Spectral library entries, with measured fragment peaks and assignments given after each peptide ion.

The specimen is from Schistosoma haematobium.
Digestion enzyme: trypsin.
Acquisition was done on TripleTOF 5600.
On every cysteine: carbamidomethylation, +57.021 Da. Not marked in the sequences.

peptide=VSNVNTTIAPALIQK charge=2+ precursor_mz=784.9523
86.114 96
87.071 224
169.115 253
186.144 157
202.100 202
214.140 147
216.114 112
240.152 202
242.167 113
256.144 118
257.180 96
258.160 269
273.178 96
275.186 180
282.197 388
282.209 157
283.156 337
301.167 612
353.164 90
353.236 224
353.266 90
367.285 202
371.184 90
372.232 315
388.264 208 y3
395.283 225
400.237 224
410.241 96
412.247 90
438.317 157
441.235 90
466.301 163
483.275 141
499.248 90
501.344 135 y4
514.265 102 b5
523.340 169
595.361 73
669.423 314 y6
669.438 314
670.437 349
698.350 73 b7-H2O
699.340 67 b7-NH3
733.380 67
740.465 999 y7
853.528 90
853.561 292 y8
855.558 56
883.461 67 b9-NH3
900.472 67 b9
954.588 337 y9
954.635 90
955.604 105 y9 13C
977.528 45
1055.625 359 y10
1125.656 45
1151.656 112 y11-H2O
1152.632 67 y11-NH3
1153.676 73
1169.667 449 y11
1169.729 124
1171.648 45
1277.697 45 b13-NH3
Match probability: 0.99